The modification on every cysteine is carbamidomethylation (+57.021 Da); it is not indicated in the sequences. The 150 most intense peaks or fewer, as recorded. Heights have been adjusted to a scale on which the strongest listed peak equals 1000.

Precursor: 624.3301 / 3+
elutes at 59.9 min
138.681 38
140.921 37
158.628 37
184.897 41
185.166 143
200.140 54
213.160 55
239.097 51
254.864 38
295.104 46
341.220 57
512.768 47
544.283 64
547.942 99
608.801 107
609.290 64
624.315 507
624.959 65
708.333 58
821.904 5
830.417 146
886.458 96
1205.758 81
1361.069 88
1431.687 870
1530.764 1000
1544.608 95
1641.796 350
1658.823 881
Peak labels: y9^2 = 544.283 | y10^2 = 608.801 | y12 = 1431.687 | y13 = 1530.764 | y14 = 1658.823 | y15^2 = 886.458 | b2 = 213.160 | b3 = 341.220 | y14-17 = 1641.796 | a2 = 185.166
Proposed sequence: VLQVNTENLQAERNSR
Posterior probability: 0.90
PTMs: none
Theoretical neutral mass: 1869.9657 Da
Error: +1.5 ppm
Explained intensity: 69%
Bond coverage: 6 of 15
Precursor neutral mass: 1869.968 Da

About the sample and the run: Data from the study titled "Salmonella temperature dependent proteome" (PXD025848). Sample from Salmonella enterica subsp. enterica serovar Typhimurium str. 14028S. Recorded for this sample: strain: 14028s (NCTC 12023); genotype: wild type; material: whole cell lysate; treatment: growth temperature 20 °C; medium: LB medium. Protein digestion was performed with trypsin. Instrument | Q Exactive.